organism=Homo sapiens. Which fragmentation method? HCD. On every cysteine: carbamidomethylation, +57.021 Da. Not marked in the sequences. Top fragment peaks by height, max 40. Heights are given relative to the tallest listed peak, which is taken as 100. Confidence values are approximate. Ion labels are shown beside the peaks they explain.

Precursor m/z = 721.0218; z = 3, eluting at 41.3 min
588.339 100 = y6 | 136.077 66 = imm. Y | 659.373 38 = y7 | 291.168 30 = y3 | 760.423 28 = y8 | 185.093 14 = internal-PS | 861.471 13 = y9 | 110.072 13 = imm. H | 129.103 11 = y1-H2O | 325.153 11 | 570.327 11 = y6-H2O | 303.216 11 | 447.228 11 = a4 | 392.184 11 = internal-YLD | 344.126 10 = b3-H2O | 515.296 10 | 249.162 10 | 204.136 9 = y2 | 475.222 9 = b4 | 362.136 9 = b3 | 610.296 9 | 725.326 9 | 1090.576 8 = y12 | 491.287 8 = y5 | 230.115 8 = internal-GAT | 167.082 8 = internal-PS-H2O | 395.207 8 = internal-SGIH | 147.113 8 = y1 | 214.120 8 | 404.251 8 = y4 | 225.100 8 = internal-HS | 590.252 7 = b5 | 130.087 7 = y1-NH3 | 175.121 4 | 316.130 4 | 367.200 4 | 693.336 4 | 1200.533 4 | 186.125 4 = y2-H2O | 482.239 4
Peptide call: [Gln->pyro-Glu]-QSYLDSGIHSGATTTAPSLSGK 0.99
PTMs: cyclisation to pyroglutamate on the N-terminus | Molecular formula: C92H145N25O35 | Mass error: +4.7 ppm | Bond coverage: 13 of 21 | Species: Homo sapiens | Residues the ladder does not order: Q1-Y3, S6-S10, G11-T13